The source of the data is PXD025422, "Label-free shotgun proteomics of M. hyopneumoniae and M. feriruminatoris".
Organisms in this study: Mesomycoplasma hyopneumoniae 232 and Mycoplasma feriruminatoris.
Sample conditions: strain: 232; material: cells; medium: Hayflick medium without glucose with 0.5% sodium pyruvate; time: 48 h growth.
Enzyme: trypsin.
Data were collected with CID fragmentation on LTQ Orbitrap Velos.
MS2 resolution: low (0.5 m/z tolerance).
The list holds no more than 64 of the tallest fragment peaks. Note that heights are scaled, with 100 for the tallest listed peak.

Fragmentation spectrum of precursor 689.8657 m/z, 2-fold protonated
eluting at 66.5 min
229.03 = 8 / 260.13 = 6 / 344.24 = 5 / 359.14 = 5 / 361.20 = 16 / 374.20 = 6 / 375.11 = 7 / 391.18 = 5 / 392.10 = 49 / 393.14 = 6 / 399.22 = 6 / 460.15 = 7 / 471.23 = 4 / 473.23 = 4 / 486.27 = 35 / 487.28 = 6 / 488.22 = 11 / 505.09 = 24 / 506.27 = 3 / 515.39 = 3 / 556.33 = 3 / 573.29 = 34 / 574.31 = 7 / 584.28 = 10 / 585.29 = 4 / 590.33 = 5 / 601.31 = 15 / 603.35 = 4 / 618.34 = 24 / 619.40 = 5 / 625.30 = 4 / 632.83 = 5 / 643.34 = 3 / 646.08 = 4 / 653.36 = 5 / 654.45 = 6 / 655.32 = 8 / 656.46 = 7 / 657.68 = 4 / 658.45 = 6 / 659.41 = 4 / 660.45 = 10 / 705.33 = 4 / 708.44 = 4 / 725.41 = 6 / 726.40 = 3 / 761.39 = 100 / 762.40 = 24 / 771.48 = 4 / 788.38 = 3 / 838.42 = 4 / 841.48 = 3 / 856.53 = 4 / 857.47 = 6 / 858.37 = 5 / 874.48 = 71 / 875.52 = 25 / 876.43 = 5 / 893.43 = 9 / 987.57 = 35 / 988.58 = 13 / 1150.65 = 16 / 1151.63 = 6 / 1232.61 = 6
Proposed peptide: NNYLLSTSPELK, confident
Monoisotopic mass: 1377.7140 Da | Mass error: +2.1 ppm | Bonds covered: 10 of 11 | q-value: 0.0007 | From protein: Uncharacterized protein (mhp468, Q600I7) | Location: 320-331 | Protein's organism: Mesomycoplasma hyopneumoniae | Precursor neutral mass: 1377.717 Da | Residues whose order the peaks leave open: P9-E10
Identified fragments: 761.39: y7; 874.48: y8; 392.10: b3; 987.57: y9; 486.27: y4; 573.29: y5; 875.52: y8+i; 618.34: b5; 762.40: y7+i; 505.09: b4; 1150.65: y10; 601.31: b5-NH3; 988.58: y9+i; 488.22: b4-NH3; 893.43: b8; 229.03: b2; 375.11: b3-NH3; 574.31: y5+i; 857.47: y8-NH3; 1151.63: y10+i; 393.14: b3+i; 260.13: y2; 1232.61: b11; 374.20: b3-H2O; 590.33: a5; 632.83: y11^2; 619.40: b5+i; 856.53: y8-H2O; 705.33: b6; 506.27: b4+i; 788.38: b7-H2O; 556.33: y5-NH3